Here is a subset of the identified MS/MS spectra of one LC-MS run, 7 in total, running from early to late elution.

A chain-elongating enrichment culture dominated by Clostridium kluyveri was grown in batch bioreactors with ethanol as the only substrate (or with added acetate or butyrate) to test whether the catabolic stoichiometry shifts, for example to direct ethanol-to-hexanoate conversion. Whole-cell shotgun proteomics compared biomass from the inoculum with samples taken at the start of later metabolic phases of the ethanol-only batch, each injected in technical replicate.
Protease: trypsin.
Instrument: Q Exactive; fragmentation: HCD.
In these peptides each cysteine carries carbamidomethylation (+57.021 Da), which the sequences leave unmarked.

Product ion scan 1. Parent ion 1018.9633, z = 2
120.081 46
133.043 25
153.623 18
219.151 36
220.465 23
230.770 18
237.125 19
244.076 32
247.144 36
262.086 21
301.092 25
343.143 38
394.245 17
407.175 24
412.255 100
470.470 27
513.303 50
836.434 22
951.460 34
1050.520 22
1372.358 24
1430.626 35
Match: FVCTVCGYVHEGDTPPAK (0.90)
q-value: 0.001 | Neutral mass: 2035.912 Da
Peaks accounted for: F immonium 120.08, C(cam) immonium 133.04, a2 219.15, internal-CT-H2O 244.08, b2 247.14, internal-CT 262.09, y4-H2O 394.25, b3 407.18, y4 412.26, y5 513.30, y9 951.46, y10 1050.52, y13 1430.63

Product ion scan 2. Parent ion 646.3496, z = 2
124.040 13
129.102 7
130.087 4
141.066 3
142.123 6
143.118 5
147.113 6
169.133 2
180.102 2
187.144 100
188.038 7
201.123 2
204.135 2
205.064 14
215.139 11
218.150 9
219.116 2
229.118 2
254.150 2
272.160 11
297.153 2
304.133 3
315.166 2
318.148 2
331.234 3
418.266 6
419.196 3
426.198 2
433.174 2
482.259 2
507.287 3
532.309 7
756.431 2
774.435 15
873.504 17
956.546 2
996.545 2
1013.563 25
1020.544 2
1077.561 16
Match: TIGM[Oxidation]VELNSIAK (0.99)
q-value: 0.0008 | Neutral mass: 1290.685 Da
Peaks accounted for: y1-H2O 129.10, y1-NH3 130.09, y1 147.11, a2 187.14, y2-NH3 201.12, internal-GM[Oxidation] 205.06, b2 215.14, y2 218.15, internal-VE 229.12, b3-H2O 254.15, b3 272.16, internal-LNS-H2O 297.15, internal-GM[Oxidation]V 304.13, internal-LNS 315.17, internal-IGM[Oxidation] 318.15, y3 331.23, y4 418.27, b4 419.20, internal-GM[Oxidation]VE 433.17, y5 532.31, y7-H2O 756.43, y7 774.44, y8 873.50, y9-CH4SO 956.55, y10-CH4SO 1013.56, y9 1020.54, y10 1077.56

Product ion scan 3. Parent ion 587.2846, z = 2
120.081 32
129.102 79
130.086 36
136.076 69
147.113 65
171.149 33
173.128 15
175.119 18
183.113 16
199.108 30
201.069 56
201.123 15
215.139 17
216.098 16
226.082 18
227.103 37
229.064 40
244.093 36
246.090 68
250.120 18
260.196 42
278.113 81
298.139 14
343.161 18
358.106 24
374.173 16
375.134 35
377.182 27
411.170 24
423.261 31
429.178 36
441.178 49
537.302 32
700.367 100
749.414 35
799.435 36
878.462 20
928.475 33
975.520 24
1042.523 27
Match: MNEVYNYLK (0.99)
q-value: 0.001 | Neutral mass: 1172.555 Da
Peaks accounted for: y1-H2O 129.10, y1-NH3 130.09, Y immonium 136.08, y1 147.11, internal-NE-CO 216.10, internal-NE-H2O 226.08, b2-NH3 229.06, internal-NE 244.09, b2 246.09, internal-YN-CO 250.12, y2 260.20, internal-YN 278.11, internal-NEV 343.16, b3-NH3 358.11, b3 375.13, internal-VYN 377.18, y3 423.26, internal-YNY 441.18, y4 537.30, y5 700.37, y6 799.44, y7 928.48, y8 1042.52

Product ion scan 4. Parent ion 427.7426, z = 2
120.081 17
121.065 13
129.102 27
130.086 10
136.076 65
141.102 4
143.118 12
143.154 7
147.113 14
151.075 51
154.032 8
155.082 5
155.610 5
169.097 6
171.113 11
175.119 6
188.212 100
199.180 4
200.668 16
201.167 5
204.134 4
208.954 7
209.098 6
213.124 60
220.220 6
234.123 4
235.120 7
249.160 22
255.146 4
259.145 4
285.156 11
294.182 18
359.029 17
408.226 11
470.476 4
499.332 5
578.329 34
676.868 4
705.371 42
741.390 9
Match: LYGLNFK (0.98)
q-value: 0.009 | Neutral mass: 853.471 Da
Peaks accounted for: F immonium 120.08, y1-H2O 129.10, y1-NH3 130.09, Y immonium 136.08, y1 147.11, a2 249.16, b2-H2O 259.15, internal-GLN 285.16, y2 294.18, y3 408.23, y5 578.33, y6 741.39

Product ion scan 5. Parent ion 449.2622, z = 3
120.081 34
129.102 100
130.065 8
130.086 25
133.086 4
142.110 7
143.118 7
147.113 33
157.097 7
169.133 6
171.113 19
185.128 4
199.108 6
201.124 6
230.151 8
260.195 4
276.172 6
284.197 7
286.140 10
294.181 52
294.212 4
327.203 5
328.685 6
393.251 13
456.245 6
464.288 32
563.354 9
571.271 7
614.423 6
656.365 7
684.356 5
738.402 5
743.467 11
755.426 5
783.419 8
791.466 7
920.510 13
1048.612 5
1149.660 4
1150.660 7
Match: VPTKEDLVAVFK (0.99)
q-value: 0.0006 | Neutral mass: 1344.765 Da
Peaks accounted for: F immonium 120.08, y1-H2O 129.10, y1-NH3 130.09, internal-VA-CO 143.12, y1 147.11, a2 169.13, internal-VA 171.11, internal-PT 199.11, internal-TK 230.15, y2-H2O 276.17, internal-LVA 284.20, y2 294.18, internal-PTK 327.20, y3 393.25, internal-PTKE 456.25, y4 464.29, y5 563.35, internal-PTKED 571.27, internal-PTKEDL 684.36, a7 755.43, b7 783.42, y7 791.47, y8 920.51, y9 1048.61, y10 1149.66

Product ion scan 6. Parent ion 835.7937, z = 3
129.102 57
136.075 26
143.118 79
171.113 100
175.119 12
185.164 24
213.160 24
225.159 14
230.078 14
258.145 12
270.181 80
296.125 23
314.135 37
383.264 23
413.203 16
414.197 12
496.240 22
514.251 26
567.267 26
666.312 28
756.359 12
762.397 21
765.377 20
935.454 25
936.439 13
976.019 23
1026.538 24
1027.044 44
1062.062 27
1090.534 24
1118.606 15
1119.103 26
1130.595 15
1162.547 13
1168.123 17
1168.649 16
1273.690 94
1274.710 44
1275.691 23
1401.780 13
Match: AVVLATGVEYTKPLKGEQEFLGR (0.90)
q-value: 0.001 | Neutral mass: 2504.359 Da
Peaks accounted for: Y immonium 136.08, a2 143.12, b2 171.11, y1 175.12, internal-VL-CO 185.16, internal-VL 213.16, internal-TGV 258.15, b3 270.18, b4 383.26, y8 935.45, y17^2 976.02, y18^2 1026.54, y18^2 M+1 1027.04, y19^2 1062.06, y20^2 1118.61, y20^2 M+1 1119.10, y21^2 1168.12, y11 1273.69, y12 1401.78

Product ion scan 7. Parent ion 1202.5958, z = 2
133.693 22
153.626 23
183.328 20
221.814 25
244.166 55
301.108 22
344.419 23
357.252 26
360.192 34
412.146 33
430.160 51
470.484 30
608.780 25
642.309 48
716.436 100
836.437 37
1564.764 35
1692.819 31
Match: AGDADIVVVGGMENMSAAPYVLPK (0.90)
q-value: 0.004 | Neutral mass: 2403.177 Da
Peaks accounted for: y2 244.17, y3 357.25, internal-PYV 360.19, b5-H2O 412.15, b5 430.16, b7 642.31, y6 716.44, y15 1564.76